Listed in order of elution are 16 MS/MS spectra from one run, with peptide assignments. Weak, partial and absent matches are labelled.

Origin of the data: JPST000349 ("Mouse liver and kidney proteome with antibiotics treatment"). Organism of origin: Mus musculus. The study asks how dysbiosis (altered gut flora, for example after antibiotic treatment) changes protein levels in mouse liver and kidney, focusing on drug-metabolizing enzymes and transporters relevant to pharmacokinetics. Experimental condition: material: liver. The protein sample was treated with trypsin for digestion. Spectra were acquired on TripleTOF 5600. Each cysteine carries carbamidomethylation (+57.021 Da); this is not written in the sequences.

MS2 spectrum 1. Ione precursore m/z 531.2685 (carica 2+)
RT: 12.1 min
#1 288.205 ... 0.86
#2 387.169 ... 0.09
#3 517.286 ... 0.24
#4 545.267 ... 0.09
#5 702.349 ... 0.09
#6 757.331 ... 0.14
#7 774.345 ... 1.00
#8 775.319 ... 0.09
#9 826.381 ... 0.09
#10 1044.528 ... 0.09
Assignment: RSVSDNDIR
Estimated probability: 0.50
Annotation: y2 = 288.205 | b5 = 545.267 | b7 = 774.345

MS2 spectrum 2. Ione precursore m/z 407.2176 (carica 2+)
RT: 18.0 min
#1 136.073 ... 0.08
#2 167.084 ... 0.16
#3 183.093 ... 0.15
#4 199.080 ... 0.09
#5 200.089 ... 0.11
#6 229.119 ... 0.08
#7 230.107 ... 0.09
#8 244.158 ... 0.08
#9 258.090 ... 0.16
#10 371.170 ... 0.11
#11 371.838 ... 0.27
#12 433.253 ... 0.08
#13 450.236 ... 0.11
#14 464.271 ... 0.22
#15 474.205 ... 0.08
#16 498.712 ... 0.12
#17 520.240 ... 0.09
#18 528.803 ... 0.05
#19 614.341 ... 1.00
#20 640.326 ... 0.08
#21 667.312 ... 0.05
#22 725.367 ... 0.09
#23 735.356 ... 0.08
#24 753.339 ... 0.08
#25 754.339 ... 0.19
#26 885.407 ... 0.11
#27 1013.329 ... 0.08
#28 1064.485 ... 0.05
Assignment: no confident match

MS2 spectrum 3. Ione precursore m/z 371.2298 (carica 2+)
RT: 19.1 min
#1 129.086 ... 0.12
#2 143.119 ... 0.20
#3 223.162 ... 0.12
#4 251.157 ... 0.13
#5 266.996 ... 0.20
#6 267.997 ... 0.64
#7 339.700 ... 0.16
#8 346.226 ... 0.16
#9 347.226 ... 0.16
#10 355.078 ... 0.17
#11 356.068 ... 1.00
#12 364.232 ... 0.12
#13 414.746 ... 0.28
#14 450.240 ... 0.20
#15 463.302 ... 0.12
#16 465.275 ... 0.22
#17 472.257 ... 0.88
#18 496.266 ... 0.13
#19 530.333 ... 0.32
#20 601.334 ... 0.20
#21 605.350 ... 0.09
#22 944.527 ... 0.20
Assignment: unidentified

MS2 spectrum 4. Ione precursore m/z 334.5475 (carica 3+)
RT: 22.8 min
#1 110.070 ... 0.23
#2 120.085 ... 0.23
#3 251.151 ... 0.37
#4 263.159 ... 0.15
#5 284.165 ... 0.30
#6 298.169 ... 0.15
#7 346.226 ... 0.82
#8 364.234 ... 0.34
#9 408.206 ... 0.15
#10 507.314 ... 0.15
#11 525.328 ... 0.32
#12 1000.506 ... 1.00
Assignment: HLLLGAIHK
Estimated probability: 0.85
Calculated mass: 1000.6182 Da
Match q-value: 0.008
Organism: Mus musculus
Order taken from the database: H1-L2, G5-K9
Annotation: y5 2+ = 263.159 | b2 = 251.151 | b3 = 364.234 | b3-H2O = 346.226 | Imm-H = 110.070

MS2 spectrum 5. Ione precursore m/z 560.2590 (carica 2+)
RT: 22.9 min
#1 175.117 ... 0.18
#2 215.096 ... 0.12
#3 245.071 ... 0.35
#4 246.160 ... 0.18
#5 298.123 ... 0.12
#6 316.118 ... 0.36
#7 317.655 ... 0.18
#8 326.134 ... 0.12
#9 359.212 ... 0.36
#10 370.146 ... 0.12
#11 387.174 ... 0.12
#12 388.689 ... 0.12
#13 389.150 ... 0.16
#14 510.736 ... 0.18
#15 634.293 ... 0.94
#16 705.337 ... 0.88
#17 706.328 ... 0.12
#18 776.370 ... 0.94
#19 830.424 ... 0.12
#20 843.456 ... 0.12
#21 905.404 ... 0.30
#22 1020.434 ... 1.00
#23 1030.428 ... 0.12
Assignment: unassigned

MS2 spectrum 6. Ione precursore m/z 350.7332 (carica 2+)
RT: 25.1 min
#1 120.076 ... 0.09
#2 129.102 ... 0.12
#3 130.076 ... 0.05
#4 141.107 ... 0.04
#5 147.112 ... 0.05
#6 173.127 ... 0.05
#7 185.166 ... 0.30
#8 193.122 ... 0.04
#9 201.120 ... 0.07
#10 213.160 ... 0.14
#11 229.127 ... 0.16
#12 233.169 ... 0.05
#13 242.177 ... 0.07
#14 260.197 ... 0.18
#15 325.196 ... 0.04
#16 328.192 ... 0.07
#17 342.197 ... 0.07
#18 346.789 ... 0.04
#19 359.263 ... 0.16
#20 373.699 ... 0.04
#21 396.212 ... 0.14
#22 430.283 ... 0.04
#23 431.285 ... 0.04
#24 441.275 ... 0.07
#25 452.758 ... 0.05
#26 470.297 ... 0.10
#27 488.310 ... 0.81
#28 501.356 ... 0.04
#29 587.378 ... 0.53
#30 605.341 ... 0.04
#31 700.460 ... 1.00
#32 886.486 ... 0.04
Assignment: none found

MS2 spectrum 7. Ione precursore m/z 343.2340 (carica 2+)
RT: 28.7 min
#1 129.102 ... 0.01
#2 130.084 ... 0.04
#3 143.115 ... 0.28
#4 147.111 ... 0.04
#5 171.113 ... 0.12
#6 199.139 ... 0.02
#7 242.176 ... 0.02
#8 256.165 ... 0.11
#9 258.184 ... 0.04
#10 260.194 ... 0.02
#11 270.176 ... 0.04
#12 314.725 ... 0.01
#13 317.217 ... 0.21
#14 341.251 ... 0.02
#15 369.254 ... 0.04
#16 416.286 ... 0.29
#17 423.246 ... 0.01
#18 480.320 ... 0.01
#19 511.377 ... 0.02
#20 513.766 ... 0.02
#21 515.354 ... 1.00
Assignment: GIVVGIK
Estimated probability: 0.90
Calculated mass: 684.4534 Da
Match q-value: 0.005
Organism: Mus musculus
Order taken from the database: none
Annotation: y1 = 147.111 | y2 = 260.194 | y3 = 317.217 | y4 = 416.286 | y5 = 515.354 | y5 2+ = 258.184 | y6 2+ = 314.725 | b2 = 171.113 | b3 = 270.176 | b4 = 369.254 | y1-H2O = 129.102 | y1-NH3 = 130.084 | a2 = 143.115 | a4 = 341.251 | int. VVG = 256.165

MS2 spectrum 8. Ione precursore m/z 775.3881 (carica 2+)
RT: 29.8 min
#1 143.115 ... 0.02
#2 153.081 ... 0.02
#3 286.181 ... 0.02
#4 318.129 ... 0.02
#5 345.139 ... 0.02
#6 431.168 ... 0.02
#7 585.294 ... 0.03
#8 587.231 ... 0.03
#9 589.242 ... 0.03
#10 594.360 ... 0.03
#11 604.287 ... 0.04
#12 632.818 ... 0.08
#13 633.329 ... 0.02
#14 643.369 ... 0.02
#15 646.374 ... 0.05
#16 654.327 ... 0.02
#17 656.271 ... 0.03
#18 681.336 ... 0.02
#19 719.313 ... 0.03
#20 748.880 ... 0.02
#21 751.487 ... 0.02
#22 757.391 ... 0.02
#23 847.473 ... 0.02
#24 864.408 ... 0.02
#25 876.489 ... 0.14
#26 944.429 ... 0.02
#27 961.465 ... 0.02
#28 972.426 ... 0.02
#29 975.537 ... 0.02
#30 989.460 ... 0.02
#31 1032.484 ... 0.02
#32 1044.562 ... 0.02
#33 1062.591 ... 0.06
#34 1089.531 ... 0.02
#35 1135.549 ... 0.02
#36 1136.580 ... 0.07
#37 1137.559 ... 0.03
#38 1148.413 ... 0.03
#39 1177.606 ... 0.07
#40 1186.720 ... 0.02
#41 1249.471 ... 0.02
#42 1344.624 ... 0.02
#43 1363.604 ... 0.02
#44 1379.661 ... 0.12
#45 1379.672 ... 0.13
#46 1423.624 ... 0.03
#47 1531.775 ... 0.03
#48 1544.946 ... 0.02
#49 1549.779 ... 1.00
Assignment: GIGWLTEGSVEVM(ox)R
Estimated probability: 0.30
Annotation: y10 = 1136.580 | y12 = 1379.661 | b7 = 757.391 | y12-H2O 2+ = 681.336 | a2 = 143.115

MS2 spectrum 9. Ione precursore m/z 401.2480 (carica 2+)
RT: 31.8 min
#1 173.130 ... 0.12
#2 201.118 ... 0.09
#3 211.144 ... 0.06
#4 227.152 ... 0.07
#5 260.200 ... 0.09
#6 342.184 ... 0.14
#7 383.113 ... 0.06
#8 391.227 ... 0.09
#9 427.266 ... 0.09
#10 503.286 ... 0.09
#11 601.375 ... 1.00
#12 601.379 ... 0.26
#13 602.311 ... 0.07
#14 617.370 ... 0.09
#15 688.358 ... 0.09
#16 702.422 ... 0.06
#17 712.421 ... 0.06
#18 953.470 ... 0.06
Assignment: VTPLMIK
Estimated probability: 0.70
Annotation: y2 = 260.200 | y5 = 601.375 | y6 = 702.422 | a2 = 173.130 | int. PL = 211.144 | int. PLM = 342.184

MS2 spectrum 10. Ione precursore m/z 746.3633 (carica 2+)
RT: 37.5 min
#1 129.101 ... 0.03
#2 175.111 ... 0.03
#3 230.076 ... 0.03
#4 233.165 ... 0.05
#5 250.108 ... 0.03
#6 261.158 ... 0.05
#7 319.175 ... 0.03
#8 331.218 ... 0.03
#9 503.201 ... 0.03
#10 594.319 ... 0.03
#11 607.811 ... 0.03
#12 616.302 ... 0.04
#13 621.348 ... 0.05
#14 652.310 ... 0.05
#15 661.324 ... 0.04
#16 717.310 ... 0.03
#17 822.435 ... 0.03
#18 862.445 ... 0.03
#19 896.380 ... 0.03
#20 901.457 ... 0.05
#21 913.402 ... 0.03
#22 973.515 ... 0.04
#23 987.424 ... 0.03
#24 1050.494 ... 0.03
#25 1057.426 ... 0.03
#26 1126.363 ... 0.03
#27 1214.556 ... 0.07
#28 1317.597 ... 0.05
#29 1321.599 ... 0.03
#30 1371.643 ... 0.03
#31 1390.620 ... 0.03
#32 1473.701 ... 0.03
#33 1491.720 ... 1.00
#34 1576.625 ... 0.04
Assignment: AVSTCAHLFWSGR
Estimated probability: 0.50
Could also be: LFYSTFATDDRR (0.15)
More than one sequence is compatible with the scan.
Annotation for the first candidate: y3 = 319.175 | y5 = 652.310 | y8 = 973.515 | y11 = 1321.599 | b12 = 1317.597

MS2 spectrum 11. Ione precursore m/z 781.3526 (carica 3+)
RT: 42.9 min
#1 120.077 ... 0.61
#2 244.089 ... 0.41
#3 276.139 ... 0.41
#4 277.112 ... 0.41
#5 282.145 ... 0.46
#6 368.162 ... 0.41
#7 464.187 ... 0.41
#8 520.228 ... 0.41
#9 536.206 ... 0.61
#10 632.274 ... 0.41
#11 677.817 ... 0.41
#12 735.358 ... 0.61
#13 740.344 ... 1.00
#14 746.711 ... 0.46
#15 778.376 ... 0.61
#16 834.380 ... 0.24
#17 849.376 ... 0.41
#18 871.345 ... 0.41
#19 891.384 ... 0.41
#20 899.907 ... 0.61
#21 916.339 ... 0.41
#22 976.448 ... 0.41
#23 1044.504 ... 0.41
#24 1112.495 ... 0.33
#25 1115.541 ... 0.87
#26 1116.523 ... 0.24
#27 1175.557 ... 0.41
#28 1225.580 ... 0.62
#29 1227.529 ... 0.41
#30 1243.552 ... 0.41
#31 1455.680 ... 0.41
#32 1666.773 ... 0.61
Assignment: unassigned

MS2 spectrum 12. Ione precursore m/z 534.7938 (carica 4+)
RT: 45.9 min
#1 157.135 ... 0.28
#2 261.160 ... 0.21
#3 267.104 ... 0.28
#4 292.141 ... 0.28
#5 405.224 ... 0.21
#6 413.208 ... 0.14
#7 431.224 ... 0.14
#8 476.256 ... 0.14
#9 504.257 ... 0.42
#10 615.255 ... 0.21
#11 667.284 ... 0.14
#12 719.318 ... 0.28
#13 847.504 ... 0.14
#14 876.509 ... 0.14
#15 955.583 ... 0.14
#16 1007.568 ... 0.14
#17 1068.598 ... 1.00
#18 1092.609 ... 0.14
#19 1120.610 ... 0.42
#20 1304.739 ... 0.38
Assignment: unknown

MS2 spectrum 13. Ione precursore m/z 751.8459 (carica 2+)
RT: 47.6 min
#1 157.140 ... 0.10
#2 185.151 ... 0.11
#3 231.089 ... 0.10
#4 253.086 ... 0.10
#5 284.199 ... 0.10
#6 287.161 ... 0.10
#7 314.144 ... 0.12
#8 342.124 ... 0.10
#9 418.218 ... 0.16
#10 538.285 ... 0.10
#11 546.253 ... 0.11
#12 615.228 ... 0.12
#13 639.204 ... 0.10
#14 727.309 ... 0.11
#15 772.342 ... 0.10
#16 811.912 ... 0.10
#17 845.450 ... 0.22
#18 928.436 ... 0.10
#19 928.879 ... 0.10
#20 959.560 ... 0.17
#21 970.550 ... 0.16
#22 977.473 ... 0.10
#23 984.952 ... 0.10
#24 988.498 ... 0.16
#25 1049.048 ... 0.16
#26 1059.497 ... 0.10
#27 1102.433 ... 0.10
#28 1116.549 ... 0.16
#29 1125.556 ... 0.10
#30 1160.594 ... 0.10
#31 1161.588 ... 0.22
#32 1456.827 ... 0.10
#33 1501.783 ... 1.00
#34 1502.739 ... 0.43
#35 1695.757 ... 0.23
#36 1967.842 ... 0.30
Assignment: unknown

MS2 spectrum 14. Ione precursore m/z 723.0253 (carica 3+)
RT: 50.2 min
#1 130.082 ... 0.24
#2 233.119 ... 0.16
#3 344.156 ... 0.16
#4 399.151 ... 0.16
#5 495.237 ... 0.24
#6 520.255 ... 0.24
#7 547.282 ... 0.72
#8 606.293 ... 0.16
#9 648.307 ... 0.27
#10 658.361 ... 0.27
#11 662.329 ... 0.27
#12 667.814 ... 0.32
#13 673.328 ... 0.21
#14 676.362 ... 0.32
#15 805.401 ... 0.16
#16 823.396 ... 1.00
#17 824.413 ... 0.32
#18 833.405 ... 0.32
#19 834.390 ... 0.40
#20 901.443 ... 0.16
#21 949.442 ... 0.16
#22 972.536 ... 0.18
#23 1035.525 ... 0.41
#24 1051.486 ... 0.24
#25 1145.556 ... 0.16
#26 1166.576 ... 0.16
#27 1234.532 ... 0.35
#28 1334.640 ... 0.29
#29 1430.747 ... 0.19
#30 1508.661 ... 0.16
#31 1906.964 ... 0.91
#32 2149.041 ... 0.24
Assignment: no peptide assigned

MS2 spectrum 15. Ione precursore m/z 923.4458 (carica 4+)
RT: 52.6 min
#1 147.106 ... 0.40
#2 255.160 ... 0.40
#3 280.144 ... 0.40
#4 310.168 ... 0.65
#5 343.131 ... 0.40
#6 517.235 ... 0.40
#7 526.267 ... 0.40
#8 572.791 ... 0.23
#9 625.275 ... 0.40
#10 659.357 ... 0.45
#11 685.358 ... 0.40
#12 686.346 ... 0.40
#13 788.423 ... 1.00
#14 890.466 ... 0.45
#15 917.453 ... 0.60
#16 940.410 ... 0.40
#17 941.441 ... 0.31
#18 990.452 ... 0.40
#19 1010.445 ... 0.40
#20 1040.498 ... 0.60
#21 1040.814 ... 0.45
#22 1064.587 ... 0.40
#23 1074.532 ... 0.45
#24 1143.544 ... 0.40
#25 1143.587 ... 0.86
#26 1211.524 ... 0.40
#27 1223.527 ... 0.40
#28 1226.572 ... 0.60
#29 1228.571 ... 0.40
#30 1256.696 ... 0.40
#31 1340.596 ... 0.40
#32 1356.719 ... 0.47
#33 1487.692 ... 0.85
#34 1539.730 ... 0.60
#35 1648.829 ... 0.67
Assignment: no confident match

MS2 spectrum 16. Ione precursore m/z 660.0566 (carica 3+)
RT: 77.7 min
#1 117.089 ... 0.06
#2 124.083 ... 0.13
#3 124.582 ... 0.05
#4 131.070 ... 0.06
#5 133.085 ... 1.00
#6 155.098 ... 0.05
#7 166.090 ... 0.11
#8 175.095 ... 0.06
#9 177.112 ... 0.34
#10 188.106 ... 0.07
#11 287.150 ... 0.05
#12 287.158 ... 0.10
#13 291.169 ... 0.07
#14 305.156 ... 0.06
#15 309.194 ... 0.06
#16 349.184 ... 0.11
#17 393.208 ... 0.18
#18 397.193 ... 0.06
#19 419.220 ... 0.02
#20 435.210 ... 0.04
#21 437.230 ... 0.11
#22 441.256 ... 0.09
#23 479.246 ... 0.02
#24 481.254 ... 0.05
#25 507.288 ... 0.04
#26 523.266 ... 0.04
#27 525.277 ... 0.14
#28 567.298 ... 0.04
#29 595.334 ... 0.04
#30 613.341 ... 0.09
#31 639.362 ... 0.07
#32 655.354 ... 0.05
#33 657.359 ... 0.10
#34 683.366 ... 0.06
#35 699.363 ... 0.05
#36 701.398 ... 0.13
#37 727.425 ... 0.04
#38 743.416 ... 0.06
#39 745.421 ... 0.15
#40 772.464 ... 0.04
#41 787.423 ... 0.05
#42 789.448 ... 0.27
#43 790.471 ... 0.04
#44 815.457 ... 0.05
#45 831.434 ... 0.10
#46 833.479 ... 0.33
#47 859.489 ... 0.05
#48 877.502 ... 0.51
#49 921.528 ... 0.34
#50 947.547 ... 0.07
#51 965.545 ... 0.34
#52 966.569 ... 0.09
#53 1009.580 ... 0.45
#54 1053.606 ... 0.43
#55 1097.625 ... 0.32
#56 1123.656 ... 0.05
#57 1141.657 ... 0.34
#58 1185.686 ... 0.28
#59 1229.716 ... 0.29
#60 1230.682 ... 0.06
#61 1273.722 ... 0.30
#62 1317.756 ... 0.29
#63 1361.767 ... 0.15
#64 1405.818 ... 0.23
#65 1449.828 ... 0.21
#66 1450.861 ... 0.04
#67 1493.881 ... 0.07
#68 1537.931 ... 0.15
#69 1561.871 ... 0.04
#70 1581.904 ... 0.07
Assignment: no peptide assigned